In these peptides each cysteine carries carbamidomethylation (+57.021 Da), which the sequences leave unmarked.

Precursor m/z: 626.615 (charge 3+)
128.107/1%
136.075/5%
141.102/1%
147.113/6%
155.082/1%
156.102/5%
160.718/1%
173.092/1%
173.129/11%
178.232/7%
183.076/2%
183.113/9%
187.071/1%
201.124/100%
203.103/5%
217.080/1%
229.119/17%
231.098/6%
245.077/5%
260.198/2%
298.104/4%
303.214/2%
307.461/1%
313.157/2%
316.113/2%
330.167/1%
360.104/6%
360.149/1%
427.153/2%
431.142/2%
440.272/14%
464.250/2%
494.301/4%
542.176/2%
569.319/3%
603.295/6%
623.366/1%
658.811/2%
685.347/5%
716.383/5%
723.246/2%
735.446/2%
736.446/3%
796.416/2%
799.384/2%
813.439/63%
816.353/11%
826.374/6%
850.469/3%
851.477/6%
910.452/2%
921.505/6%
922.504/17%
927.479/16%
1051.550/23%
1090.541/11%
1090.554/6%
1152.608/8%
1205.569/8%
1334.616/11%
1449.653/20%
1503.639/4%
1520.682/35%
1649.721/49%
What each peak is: y1 +K 147.113, y2 +R 303.214, y3 +H 440.272, y4 +E 569.319, y5 +F 716.383, y6 +P 813.439, y7 +N 927.479, y7 2+ 464.250, y8 +Y 1090.541, y9 +D 1205.569, y9 2+ 603.295, y10 +E 1334.616, y11 +D 1449.653, y12 +A 1520.682, y13 +E 1649.721, b2 +DI 229.119, y6-NH3 796.416, y7-NH3 910.452, y10-H2O 2+ 658.811, y12-NH3 1503.639, y13-H2O 2+ 816.353, a2 201.124, a3 330.167, internal AD 187.071, internal DE 245.077, internal EAD-H2O 298.104, internal EAD 316.113, internal DED 360.104, internal ADED 431.142, immonium Y 136.075
Possible identities:
  DIEADEDYNPFEHRK [0.99]
Mods: none; Elemental formula: C81H116N22O30; Explained intensity: 73%; Bonds covered: 13 of 14; Precursor neutral mass: 1876.823 Da

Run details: Species in the dataset: Spodoptera frugiperda and Trichoplusia ni. Recorded for this sample: strain: High Five; material: cells; extract: tryptic peptides, high pH reversed-phase prefractionated; method: MaxQuant Andromeda peak list, HCD FTMS. Protein cleavage by trypsin. Multiply charged fragments may be listed at their singly charged m/z, since the data were charge-deconvoluted.